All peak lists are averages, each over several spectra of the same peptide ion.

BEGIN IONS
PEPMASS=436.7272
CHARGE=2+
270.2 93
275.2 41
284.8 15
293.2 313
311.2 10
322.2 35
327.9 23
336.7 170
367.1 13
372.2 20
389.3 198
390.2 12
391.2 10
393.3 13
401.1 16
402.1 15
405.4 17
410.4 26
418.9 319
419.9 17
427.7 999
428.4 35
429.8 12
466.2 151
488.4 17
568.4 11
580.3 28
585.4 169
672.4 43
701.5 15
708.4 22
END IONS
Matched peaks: 275.2 y2 +QK; 389.3 y3 +N; 585.4 y5 +PV; 293.2 y5^2; 672.4 y6 +S; 336.7 y6^2; 327.9 y6-18^2; 270.2 b3-18; 466.2 b5-18; 580.3 b6-18; 708.4 b7-18; 427.7 prec-18^2; 390.2 y3 13C
Top candidate: EASPVNQK
Assignment confidence: very high, 99%
Modified residues: none
Formula: C36H61N11O14
Theoretical neutral mass: 871.4399 Da
Explained intensity: 79%
Bond coverage: 4 of 7
Taxon: Schizosaccharomyces pombe

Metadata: This one is from Schizosaccharomyces pombe. The data were collected using CID fragmentation. Low-resolution MS/MS; allow 0.5 m/z on fragment masses.